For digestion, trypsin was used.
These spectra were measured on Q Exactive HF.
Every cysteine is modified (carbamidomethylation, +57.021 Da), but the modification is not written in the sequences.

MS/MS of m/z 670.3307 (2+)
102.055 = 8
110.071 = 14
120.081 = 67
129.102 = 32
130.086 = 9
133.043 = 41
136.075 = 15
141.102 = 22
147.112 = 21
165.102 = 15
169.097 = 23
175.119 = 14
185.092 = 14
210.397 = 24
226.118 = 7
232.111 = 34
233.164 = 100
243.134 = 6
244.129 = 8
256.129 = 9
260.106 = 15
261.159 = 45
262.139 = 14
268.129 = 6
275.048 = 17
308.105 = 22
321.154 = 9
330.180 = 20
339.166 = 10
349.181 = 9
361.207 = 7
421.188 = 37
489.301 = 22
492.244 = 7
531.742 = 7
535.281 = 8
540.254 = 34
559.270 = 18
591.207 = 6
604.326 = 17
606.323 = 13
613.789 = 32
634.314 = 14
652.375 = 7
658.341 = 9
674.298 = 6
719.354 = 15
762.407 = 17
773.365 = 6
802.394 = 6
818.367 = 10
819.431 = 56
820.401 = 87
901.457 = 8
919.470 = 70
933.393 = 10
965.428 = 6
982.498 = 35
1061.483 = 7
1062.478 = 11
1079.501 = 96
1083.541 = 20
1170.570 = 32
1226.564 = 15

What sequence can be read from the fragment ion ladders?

The neutral mass calculated from the precursor m/z 670.3307 and charge 2+ is 1338.647 Da.

y ions read from the C-terminal end; the starting point is water plus a proton (19.018):
y1 147.112: +128.094 = K
y2 262.139: +115.027 = D
y3 361.207: +99.068 = V
y4 489.301: +128.094 = K
y5 604.326: +115.025 = D
y6 719.354: +115.028 = D
y7 820.401: +101.047 = T
y8 919.470: +99.069 = V
y9 1079.501: +160.031 = C(+57.02)
y10 1226.564: +147.063 = F
MH+ minus the last y ion: 113.09 = L/I

b ions: N-terminus first, starting mass one proton (1.007):
b2 261.159: +260.152 = a gap (could be F + L/I, in either order)
b3 421.188: +160.029 = C(+57.02)

The match is the peptide IFCVTDDKVDK. Its calculated mass is 1338.649 Da. The masses do not tell L from I, so that choice is not read from the ladders.

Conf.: 99%
What each peak is:
- y1 +K, 147.112
- y2 +D, 262.139
- y3 +V, 361.207
- y4 +K, 489.301
- y5 +D, 604.326
- y6 +D, 719.354
- y7 +T, 820.401
- y8 +V, 919.470
- y9 +C, 1079.501
- y9++, 540.254
- y10 +F, 1226.564
- y10++, 613.789
- b2 +IF, 261.159
- b3 +C, 421.188
- y1-H2O, 129.102
- y1-NH3, 130.086
- y2-H2O, 244.129
- y7-H2O, 802.394
- y8-H2O, 901.457
- y9-NH3, 1062.478
- y9-NH3++, 531.742
- a2, 233.164
- int(CV-CO), 232.111
- int(CV), 260.106
- int(FC), 308.105
- immonium F, 120.081
- immonium C(cam), 133.043